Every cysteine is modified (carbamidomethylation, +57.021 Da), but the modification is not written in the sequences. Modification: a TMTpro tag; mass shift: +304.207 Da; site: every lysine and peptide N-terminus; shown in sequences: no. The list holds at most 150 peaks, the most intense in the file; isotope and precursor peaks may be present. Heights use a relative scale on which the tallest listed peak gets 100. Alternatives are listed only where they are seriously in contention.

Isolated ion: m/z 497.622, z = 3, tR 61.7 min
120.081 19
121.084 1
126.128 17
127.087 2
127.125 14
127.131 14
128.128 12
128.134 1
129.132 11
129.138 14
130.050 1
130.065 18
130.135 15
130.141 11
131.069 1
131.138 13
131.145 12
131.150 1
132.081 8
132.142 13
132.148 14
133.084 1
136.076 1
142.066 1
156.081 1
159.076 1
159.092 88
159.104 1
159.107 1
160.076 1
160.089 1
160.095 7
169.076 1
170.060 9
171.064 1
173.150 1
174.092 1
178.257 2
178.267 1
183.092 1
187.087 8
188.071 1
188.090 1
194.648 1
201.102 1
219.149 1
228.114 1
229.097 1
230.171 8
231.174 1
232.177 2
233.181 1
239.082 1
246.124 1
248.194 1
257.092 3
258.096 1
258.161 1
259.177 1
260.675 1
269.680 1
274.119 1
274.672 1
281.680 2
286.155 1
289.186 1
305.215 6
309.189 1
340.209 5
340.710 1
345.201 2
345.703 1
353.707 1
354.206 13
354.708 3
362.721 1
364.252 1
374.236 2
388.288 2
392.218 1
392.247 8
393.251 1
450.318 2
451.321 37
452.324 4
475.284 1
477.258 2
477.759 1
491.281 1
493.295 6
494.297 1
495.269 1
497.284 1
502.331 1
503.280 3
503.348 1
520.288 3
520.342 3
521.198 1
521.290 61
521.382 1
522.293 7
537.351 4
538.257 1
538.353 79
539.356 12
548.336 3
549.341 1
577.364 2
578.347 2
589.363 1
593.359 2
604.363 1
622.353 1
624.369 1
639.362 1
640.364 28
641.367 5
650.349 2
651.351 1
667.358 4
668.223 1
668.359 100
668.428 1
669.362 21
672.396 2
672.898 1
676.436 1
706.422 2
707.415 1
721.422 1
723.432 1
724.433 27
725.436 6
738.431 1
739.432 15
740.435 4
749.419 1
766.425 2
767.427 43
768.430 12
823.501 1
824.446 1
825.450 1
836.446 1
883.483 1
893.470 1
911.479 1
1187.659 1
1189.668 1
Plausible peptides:
  SEFVWSK 99%
Share of listed intensity explained: 84%; Backbone bonds with an ion: 6 of 6; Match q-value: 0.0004; Protein match: Myomesin-1 (Myom1, Q62234); Position in protein: 1149-1155; Protein's organism: Mus musculus; Neutral mass: 1489.844 Da
Fragment annotation:
- Imm-F, 120.081
- Imm-F iso1, 121.084
- reporter, 126.128
- reporter, 127.125
- reporter, 127.131
- reporter, 128.128
- reporter, 128.134
- reporter, 129.132
- reporter, 129.138
- reporter, 130.135
- reporter, 130.141
- reporter, 131.138
- reporter, 131.145
- reporter, 131.150
- reporter, 132.142
- reporter, 132.148
- Imm-W, 159.092
- internal-WS-CO, 246.124
- internal-VW-CO, 258.161
- y2-H2O²⁺, 260.675
- y2²⁺, 269.680
- internal-WS, 274.119
- internal-VW, 286.155
- tag ion, 305.215
- y3-NH3²⁺, 354.206
- y3-NH3²⁺ iso1, 354.708
- y3²⁺, 362.721
- a1, 364.252
- b1, 392.247
- b1 iso1, 393.251
- y1, 451.321
- y1 iso1, 452.324
- a2, 493.295
- a2 iso1, 494.297
- b2-H2O, 503.280
- y2-H2O, 520.342
- b2, 521.290
- b2 iso1, 522.293
- y2, 538.353
- y2 iso1, 539.356
- a3, 640.364
- a3 iso1, 641.367
- b3-H2O, 650.349
- b3-H2O iso1, 651.351
- b3, 668.359
- b3 iso1, 669.362
- y3-H2O, 706.422
- y3, 724.433
- y3 iso1, 725.436
- a4, 739.432
- a4 iso1, 740.435
- b4-H2O, 749.419
- b4, 767.427
- b4 iso1, 768.430
- y4, 823.501

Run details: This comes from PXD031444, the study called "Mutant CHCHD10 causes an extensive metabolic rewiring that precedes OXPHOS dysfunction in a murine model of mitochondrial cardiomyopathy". Species of origin: Mus musculus. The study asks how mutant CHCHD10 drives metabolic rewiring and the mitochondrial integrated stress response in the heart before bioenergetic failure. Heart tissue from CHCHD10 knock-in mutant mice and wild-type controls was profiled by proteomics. Experimental condition: material: heart. For digestion, trypsin was used. How were the spectra acquired? On Orbitrap Fusion Lumos, using HCD.